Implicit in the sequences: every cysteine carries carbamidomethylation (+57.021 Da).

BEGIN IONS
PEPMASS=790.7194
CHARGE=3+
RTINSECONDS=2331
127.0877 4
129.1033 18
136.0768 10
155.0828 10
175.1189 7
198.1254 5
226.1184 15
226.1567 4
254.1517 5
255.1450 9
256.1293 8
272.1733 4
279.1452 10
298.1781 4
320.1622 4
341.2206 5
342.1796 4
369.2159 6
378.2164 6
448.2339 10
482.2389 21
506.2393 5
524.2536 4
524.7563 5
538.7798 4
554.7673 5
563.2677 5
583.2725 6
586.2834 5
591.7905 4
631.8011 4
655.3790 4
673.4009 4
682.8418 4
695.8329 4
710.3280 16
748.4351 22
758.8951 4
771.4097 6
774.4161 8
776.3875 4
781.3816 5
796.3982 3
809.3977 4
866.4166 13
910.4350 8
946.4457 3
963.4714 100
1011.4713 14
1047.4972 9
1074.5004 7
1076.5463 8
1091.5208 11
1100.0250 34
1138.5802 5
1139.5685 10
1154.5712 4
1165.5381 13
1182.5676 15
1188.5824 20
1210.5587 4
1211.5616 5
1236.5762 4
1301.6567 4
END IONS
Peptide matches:
1) [Carbamyl]-KPCNRPSGLEPQPGVFDCLR (prob. 99%)
Chemical formula: C100H160N32O31S2 | Calculated mass: 2369.1369 Da | Precursor error: -0.2 ppm | Intensity explained: 58% | Protein: Tyrosine-protein kinase ZAP-70 (ZAP70, P43403) | Precursor neutral mass: 2369.136 Da | Residues whose order the peaks leave open: P2-E10, F16-D17, C18-L19
Fragment ions: {"127.0877": "int. PG-CO", "155.0828": "int. PG", "175.1189": "y1+", "198.1254": "int. PQ-CO", "226.1184": "int. PQ", "254.1517": "int. PGV", "448.2339": "y3+", "482.2389": "y8++", "583.2725": "b10-NH3++", "586.2834": "y10-NH3++", "591.7905": "b10++", "631.8011": "b11-NH3++", "695.8329": "b12-NH3++", "710.3280": "y5+", "781.3816": "b14++", "809.3977": "y6+", "866.4166": "y7+", "946.4457": "y8-NH3+", "963.4714": "y8+", "1074.5004": "y9-NH3+", "1091.5208": "y9+", "1100.0250": "y19++", "1154.5712": "a10+", "1165.5381": "b10-NH3+", "1182.5676": "b10+", "1188.5824": "y10+"}

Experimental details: Organism: Homo sapiens. Sample details: clinical group: histologically normal; time: adult; material: natural killer cells; extract: basic reversed-phase peptide fractionation; method: basic reversed-phase fractionation, LTQ Orbitrap Elite; fraction: 08. Protease: trypsin. Fragmentation method: HCD.